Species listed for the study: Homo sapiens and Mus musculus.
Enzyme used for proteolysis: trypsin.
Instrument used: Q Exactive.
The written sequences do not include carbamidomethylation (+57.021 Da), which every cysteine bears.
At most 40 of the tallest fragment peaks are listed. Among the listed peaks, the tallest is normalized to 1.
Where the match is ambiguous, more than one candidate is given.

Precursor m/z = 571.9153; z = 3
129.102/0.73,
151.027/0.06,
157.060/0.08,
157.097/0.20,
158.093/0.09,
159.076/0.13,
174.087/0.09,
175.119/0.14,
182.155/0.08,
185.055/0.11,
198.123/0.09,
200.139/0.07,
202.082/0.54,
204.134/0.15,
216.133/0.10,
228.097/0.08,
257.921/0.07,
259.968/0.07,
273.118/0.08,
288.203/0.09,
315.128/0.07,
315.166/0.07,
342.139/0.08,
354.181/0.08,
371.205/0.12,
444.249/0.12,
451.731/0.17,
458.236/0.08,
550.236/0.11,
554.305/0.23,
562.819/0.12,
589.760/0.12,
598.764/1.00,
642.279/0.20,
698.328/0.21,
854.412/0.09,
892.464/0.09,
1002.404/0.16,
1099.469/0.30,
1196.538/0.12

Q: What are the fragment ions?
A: 204.134 [y(2)+ +GK], 698.328 [y(6)+], 1002.404 [y(9)+ +SGC], 1099.469 [y(10)+ +P], 550.236 [y(10)++], 598.764 [y(11)++ +P], 642.279 [y(12)++ +S], 202.082 [b(2)+ +SN], 273.118 [b(3)+ +A], 129.102 [y(1)-H2O+], 315.166 [y(3)-H2O+], 589.760 [y(11)-H2O++], 185.055 [b(2)-NH3+], 342.139 [b(4)-H2O+], 174.087 [a(2)+], 159.076 [internal AS]

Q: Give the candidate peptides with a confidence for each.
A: {"SNASASPPSGCPMHEGK": 0.99}

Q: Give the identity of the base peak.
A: m/z 598.764 is identified as y(11)++, representing the last 11 residues (PPSGCPMHEGK), charge 2+.

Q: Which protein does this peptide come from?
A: Holocytochrome c-type synthase (HCCS, P53701, Homo sapiens), residues 15 to 31.